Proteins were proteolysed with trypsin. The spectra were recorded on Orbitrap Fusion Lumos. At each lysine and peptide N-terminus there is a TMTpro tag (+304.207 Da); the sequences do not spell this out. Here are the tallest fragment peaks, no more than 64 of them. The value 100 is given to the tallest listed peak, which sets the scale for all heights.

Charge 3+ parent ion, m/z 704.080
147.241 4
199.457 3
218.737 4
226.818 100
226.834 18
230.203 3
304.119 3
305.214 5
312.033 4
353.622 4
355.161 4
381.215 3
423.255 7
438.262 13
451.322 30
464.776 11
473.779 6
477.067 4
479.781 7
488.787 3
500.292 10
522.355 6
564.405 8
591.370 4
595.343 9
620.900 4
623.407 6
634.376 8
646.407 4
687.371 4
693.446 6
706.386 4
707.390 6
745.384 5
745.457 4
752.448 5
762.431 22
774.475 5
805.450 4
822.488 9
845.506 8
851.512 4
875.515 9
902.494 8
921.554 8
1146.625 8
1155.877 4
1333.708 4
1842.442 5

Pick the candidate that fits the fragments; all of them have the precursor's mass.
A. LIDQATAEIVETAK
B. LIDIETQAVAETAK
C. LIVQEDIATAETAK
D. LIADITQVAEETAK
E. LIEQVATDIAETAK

Answer: A

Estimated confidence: 0.99
Ions assigned:
* 451.322 = y(1)
* 845.506 = b(5)
* 1146.625 = b(8)
* 522.355 = y(2)
* 623.407 = y(3)
* 774.475 = b(4)
* 752.448 = y(4)
* 305.214 = intact tag
* 851.512 = y(5)
* 646.407 = b(3)